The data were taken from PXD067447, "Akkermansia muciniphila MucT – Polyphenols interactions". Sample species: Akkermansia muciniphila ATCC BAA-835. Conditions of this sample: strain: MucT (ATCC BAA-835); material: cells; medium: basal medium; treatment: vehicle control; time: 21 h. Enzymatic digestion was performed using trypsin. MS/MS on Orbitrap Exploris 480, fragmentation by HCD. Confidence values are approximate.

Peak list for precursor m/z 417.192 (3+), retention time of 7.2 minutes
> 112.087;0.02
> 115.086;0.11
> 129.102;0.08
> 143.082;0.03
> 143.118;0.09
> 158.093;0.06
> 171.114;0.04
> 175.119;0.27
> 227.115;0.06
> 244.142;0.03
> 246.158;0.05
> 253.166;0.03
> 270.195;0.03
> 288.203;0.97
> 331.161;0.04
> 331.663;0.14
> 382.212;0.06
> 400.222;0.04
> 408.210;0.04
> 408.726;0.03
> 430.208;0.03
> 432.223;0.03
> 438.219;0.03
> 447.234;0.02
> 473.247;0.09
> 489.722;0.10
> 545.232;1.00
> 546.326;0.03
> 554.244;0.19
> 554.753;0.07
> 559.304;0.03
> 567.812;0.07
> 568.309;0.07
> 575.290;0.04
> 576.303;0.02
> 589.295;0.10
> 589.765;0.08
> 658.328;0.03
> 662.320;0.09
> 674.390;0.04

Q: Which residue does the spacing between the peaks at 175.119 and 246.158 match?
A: For a gap of 71.039, the match is alanine (A), with residue mass 71.037.

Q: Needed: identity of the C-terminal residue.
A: R, that is, arginine.

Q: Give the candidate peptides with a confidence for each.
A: AAECARTDGEAR
Certainty: 0.99
Could also be: n/a

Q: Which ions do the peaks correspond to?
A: 545.232 y10-H2O(2+), 175.119 y1, 554.244 y10(2+), 115.086 a2, 489.722 y9(2+), 589.765 y11(2+), 158.093 y1-NH3, 246.158 y2, 430.208 int(RTDG), 432.223 y4, 143.082 b2, 438.219 y8(2+), 112.087 imm R-NH3

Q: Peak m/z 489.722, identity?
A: mz=489.722; ion=y9(2+); description=the last 9 residues (CARTDGEAR), charge 2+